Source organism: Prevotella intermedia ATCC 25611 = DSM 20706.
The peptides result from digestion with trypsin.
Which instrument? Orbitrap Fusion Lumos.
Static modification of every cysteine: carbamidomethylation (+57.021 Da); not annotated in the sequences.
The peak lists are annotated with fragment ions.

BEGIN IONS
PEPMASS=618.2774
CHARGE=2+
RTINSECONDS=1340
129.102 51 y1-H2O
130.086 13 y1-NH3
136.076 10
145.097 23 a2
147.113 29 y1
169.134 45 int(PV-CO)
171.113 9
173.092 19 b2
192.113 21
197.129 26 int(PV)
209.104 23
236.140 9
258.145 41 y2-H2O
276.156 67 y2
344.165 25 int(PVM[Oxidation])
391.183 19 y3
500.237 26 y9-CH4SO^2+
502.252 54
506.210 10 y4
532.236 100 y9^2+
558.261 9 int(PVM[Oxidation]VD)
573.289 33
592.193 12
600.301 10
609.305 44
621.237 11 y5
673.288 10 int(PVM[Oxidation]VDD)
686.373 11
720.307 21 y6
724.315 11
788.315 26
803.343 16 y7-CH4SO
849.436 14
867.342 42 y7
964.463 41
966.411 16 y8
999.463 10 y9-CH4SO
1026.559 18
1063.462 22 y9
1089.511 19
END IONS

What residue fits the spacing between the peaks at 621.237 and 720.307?
The two peaks differ by 99.070; this matches valine (V), residue mass 99.068.

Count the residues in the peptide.
11 residues long.

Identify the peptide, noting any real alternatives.
ATPVM[Oxidation]VDDN[Deamidated]EK
ID confidence: near certain, 99%

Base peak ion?
Assignment for m/z 532.236: y9^2+, i.e. the last 9 residues (PVMVDDNEK), charge 2+.

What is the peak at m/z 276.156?
Identity of m/z 276.156: y2 - the last 2 residues (EK), charge 1+.